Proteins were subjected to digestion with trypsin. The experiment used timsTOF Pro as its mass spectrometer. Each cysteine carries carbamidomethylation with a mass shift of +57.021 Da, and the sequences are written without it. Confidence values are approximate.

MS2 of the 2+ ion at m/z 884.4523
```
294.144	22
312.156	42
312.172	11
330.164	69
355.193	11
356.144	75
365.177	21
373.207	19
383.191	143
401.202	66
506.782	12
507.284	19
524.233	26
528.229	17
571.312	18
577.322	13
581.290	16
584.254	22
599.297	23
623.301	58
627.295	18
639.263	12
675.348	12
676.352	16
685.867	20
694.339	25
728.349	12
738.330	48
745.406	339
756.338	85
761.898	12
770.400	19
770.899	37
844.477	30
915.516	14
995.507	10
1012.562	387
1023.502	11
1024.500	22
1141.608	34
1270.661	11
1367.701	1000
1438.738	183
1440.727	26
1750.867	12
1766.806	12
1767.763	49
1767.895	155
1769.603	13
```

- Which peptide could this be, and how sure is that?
  EVTAPEEPAVPATLSEK (99%)

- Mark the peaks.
  y5 = 577.322; y7 = 745.406; y8 = 844.477; y9 = 915.516; y10 = 1012.562; y10++ = 506.782; y11 = 1141.608; y11++ = 571.312; y12 = 1270.661; y13 = 1367.701; y14 = 1438.738; y15++ = 770.400; b3 = 330.164; b4 = 401.202; b6 = 627.295; b7 = 756.338; b10 = 1023.502; y13-H2O++ = 675.348; b3-H2O = 312.156; b4-H2O = 383.191; b7-H2O = 738.330; a4 = 373.207; a6 = 599.297; a7 = 728.349; a10 = 995.507; p = 1767.895; PEE internal = 356.144; PEEPA internal = 524.233; PEEPAV internal = 623.301